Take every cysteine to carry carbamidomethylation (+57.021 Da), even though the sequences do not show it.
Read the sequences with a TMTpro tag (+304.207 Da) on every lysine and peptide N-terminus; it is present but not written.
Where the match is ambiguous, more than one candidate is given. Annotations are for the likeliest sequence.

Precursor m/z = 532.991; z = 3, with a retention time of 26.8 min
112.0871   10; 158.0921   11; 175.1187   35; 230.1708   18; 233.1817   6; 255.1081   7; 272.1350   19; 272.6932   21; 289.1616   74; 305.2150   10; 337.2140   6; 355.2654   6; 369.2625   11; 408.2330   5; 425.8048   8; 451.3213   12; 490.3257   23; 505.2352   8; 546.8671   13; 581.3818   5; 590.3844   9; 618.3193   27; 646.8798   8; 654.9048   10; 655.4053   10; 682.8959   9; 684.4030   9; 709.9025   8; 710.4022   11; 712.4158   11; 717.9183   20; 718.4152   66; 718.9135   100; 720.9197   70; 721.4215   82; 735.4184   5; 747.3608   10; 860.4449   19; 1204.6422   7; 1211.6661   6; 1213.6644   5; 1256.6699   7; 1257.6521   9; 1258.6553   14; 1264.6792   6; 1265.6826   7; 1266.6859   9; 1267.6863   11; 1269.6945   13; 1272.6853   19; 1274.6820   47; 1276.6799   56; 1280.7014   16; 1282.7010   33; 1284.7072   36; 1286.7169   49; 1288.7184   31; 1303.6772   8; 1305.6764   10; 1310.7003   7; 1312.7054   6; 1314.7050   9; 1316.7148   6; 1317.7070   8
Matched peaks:
175.1187	y1+ +R
289.1616	y2+ +N
505.2352	y4+ +SE
618.3193	y5+ +L
747.3608	y6+ +E
860.4449	y7+ +L
369.2625	b1++ +K
425.8048	b2++ +L
490.3257	b3++ +E
546.8671	b4++ +L
590.3844	b5++ +S
654.9048	b6++ +E
158.0921	y1-NH3+
272.1350	y2-NH3+
581.3818	b5-H2O++
112.0871	Imm-R-NH3
305.2150	intact tag
655.4053	b6++ M+1
Top candidate: KLELSENR (high)
Mods: only the fixed ones
Formula: C57[13C]14H123N15[15N]4O21
Calculated monoisotopic mass: 1595.9492 Da
Share of listed intensity explained: 25%
Bonds covered: 7 of 7
Protein: Acidic leucine-rich nuclear phosphoprotein 32 family member B (ANP32B, Q92688)
Location: 68-75
Species: Homo sapiens
Neutral mass: 1595.951 Da

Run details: The material is from Homo sapiens. The study extends TMTpro isobaric tagging to a 35-plex set by adding deuterium-containing reporter variants, normalising non-deuterated and deuterated channels as separate sub-plexes joined by a bridge channel. The approach was applied to compare protein expression between human cell lines and to a cysteine chemoproteomics experiment for compounds binding Pin1 cysteine-113. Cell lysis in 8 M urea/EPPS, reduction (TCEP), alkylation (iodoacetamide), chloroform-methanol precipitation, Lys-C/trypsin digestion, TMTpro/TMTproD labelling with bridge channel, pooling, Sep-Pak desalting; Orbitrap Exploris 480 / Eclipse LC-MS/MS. Recorded for this sample: material: cells. The protease used was trypsin. The fragments were produced by HCD.